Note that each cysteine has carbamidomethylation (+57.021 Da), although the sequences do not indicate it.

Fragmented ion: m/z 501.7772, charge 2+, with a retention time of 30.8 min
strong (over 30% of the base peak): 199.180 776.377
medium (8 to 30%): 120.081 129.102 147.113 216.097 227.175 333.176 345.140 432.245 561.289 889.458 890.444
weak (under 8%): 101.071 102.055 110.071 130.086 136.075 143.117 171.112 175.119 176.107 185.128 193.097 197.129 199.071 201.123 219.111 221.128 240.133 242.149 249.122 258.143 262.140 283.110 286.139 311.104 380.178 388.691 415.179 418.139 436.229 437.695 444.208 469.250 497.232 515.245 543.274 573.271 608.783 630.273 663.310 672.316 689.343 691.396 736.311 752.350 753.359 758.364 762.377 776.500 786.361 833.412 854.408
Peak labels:
101.071	Q immonium
102.055	E immonium
129.102	y1-H2O
130.086	y1-NH3
147.113	y1
199.180	a2
201.123	int IS
216.097	int SQ
227.175	b2
262.140	y2
286.139	int VAD
333.176	y3
345.140	int SQE
380.178	y7-NH3^2
388.691	y7^2
415.179	int EVAD
432.245	y4
436.229	y8-H2O^2
444.208	int SQEV
543.274	y5-H2O
561.289	y5
672.316	y6-NH3
689.343	y6
758.364	y7-H2O
776.377	y7
889.458	y8
Match: LISQEVADK, probability 99%
Modifications: none
Formula: C43H75N11O16
Calculated mass: 1001.5393 Da
Precursor error: +0.5 ppm
Backbone bonds with an ion: 8 of 8
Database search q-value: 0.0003
From protein: indole-3-pyruvate monooxygenase (Mp_6g01420, A0AAF6BME2)
Location: 525-533
Another precursor seems to contribute: LGAVCEQVK, charge 2, m/z 502.27; its peaks: b2 171.112, b3 242.149, y5 663.310, y6 762.377, y7 833.412, y8 890.444

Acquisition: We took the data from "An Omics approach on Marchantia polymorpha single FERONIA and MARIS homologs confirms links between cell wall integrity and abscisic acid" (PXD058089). Species sampled: Marchantia polymorpha. Recorded for this sample: run type: fraction series; material: thallus with rhizoids; pooled conditions: Tak-1, Tak-2, Mpfer-1, Mpmri-1; extract: strong cation exchange fractionation; fraction: SCX fraction 5. Digestion enzyme: trypsin. The instrument in this experiment was Q Exactive Plus; ions were fragmented by HCD.